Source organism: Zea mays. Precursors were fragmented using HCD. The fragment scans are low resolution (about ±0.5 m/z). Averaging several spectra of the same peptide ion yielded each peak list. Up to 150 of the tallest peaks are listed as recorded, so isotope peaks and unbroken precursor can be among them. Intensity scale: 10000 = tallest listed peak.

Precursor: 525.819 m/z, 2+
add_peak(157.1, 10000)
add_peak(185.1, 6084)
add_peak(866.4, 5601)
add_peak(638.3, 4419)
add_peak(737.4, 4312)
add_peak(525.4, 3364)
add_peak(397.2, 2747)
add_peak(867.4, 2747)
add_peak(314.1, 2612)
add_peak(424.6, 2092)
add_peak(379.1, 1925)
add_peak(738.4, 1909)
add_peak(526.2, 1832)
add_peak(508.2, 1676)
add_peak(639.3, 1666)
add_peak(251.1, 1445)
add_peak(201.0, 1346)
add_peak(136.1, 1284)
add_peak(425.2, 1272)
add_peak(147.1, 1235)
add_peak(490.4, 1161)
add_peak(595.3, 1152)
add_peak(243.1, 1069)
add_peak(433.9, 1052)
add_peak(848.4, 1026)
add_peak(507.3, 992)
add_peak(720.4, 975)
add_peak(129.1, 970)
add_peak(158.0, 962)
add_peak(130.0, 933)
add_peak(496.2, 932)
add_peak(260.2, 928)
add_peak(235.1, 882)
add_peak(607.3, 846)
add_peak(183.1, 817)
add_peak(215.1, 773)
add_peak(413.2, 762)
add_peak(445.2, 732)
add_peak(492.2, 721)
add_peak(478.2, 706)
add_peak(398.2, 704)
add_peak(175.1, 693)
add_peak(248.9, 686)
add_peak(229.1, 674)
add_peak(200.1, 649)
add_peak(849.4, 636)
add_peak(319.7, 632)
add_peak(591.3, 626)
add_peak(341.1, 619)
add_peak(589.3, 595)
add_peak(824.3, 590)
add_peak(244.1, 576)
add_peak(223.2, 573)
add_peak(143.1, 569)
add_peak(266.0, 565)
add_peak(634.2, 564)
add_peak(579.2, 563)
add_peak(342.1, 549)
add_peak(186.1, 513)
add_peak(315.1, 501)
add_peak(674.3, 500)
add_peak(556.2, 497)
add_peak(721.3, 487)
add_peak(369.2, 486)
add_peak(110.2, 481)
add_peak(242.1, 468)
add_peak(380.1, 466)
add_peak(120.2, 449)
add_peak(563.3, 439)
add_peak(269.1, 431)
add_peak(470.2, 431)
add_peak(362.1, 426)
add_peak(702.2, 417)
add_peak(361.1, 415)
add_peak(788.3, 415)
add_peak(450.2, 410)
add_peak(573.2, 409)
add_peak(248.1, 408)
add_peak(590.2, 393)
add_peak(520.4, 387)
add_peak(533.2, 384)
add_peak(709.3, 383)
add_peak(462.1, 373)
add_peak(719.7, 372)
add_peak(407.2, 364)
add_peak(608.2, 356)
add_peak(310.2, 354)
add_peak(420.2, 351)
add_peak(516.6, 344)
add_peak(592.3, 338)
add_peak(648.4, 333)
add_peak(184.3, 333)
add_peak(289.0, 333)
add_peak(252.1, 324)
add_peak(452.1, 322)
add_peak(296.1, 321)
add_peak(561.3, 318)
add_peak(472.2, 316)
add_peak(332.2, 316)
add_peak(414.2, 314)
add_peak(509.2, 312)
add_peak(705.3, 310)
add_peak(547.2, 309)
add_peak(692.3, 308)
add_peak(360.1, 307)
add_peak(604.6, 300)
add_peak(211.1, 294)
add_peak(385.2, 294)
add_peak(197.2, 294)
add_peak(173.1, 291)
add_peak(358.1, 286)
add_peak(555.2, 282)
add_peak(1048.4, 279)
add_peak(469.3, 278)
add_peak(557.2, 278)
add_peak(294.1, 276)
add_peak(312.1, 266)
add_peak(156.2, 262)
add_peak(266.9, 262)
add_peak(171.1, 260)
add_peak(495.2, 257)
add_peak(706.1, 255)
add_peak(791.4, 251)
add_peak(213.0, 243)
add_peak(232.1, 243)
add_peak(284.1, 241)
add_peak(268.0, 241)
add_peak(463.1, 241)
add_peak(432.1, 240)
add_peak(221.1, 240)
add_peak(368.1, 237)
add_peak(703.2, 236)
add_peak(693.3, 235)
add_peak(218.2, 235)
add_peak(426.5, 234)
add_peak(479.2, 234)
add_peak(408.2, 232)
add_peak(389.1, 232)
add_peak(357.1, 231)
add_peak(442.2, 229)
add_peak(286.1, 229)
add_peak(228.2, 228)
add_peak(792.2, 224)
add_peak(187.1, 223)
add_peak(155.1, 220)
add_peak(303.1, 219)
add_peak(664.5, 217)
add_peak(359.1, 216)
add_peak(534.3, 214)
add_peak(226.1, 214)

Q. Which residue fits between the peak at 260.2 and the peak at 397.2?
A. The match is histidine (H): gap 137.0, residue mass 137.1.

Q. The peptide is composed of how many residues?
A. 9 residues long.

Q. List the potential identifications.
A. ALEVIQHLK [confident]

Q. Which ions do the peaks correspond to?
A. 147.1 y1 | 260.2 y2 | 397.2 y3 | 638.3 y5 | 737.4 y6 | 866.4 y7 | 433.9 y7++ | 490.4 y8++ | 185.1 b2 | 314.1 b3 | 413.2 b4 | 791.4 b7 | 129.1 y1-H2O | 242.1 y2-H2O | 243.1 y2-NH3 | 379.1 y3-H2O | 507.3 y4-H2O | 720.4 y6-NH3 | 848.4 y7-H2O | 296.1 b3-H2O | 157.1 a2 | 286.1 a3 | 508.2 b5-H2O or y4-NH3 | 380.1 y3-H2O isotope | 398.2 y3 isotope | 639.3 y5 isotope | 721.3 y6-NH3 isotope | 738.4 y6 isotope | 867.4 y7 isotope

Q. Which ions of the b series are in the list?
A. b2, b3, b4 and b7.

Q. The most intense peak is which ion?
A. Ion a2 is the peak at m/z 157.1: the first 2 residues (AL), charge 1+, minus CO.

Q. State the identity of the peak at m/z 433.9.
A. It is y7++ at m/z 433.9: the last 7 residues (EVIQHLK), charge 2+.